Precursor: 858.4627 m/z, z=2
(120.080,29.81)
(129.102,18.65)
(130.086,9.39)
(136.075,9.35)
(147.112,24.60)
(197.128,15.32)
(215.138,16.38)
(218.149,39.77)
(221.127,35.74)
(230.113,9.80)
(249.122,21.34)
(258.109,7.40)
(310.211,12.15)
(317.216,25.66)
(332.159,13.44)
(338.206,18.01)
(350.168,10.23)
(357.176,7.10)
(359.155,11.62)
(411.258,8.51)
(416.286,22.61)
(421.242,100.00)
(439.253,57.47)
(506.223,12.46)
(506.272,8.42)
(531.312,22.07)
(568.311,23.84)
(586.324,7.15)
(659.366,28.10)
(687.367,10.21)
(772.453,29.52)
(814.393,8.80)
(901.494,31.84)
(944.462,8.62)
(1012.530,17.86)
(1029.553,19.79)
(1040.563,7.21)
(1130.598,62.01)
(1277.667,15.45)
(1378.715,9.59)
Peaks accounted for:
147.11 → y1
218.15 → y2
317.22 → y3
416.29 → y4
531.31 → y5
659.37 → y6
772.45 → y7
901.49 → y8
1029.55 → y9
1130.60 → y10
1277.67 → y11
1378.72 → y12
338.21 → b3
439.25 → b4
586.32 → b5
687.37 → b6
944.46 → b8
129.10 → y1-H2O
130.09 → y1-NH3
1012.53 → y9-NH3
506.27 → y9-H2O++
421.24 → b4-H2O
568.31 → b5-H2O
197.13 → a2
310.21 → a3
411.26 → a4
215.14 → internal IT
221.13 → internal TF-CO
230.11 → internal TQ
249.12 → internal TF
258.11 → internal QE
332.16 → internal TFT-H2O
350.17 → internal TFT
357.18 → internal LQD
359.16 → internal TQE
506.22 → internal FTQE
120.08 → imm(F)
Suggested sequence: (-17.03)-QLITFTQELQDVVAK
Confidence: firm
Modified residues: cyclisation to pyroglutamate on the N-terminus | Elemental formula: C78H126N18O25 | Calculated mass: 1714.9142 Da | Precursor error: -1.9 ppm | Stretches of unproven order: Q1-I3

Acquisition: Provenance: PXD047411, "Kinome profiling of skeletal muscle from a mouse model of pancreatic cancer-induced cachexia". The sample comes from Mus musculus. Experimental condition: strain: C57BL/6J; material: quadriceps muscle; extract: multiplexed kinase inhibitor bead enrichment. Enzyme: trypsin. The mass spectrometer used was Q Exactive HF, with HCD as the fragmentation method.